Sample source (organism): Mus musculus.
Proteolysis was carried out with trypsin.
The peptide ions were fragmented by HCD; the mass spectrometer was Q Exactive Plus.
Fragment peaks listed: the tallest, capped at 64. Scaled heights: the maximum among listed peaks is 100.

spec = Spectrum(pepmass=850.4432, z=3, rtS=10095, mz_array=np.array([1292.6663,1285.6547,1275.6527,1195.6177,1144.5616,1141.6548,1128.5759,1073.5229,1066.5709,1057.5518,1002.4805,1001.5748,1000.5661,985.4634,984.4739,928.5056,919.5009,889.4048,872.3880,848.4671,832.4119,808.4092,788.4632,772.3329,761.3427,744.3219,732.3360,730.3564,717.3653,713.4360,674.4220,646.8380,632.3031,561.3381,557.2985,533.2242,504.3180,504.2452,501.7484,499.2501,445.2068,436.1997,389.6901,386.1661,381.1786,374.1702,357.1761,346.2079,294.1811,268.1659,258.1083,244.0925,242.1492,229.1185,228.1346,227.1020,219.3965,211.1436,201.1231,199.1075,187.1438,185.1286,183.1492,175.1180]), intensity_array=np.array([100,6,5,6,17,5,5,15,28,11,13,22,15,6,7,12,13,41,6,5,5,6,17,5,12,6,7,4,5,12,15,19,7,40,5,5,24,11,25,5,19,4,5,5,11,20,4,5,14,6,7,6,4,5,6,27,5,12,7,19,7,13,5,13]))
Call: QDIFQEQLAAIPEFMNLGPLFK
Estimated confidence: high, 99%
Modified residues: none; Molecular formula: C119H181N27O33S; Precursor mass error: +1.6 ppm; Bond coverage: 18 of 21; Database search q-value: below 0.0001; Measured neutral mass: 2548.308 Da; Stretches of unproven order: Q1-D2, P19-L20, F21-K22
Explained peaks: 183.1492 = IP-CO internal; 185.1286 = LA internal; 199.1075 = PE-CO internal; 201.1231 = DI-CO internal; 211.1436 = IP internal; 227.1020 = PE internal; 228.1346 = NL internal; 229.1185 = DI internal; 242.1492 = QL internal; 244.0925 = b2; 258.1083 = QE internal; 268.1659 = LGP internal; 294.1811 = y2; 357.1761 = b3; 374.1702 = PEF internal; 386.1661 = QEQ internal; 499.2501 = QEQL internal; 504.2452 = b4; 504.3180 = y4; 561.3381 = y5; 632.3031 = b5; 646.8380 = y11 2+; 674.4220 = y6; 732.3360 = PEFMNL internal; 744.3219 = b6-NH3; 761.3427 = b6; 788.4632 = y7; 889.4048 = b7; 919.5009 = y8; 984.4739 = b8-H2O; 985.4634 = b8-NH3; 1002.4805 = b8; 1066.5709 = y9; 1073.5229 = b9; 1144.5616 = b10; 1195.6177 = y10; 1275.6527 = y11-NH3; 1292.6663 = y11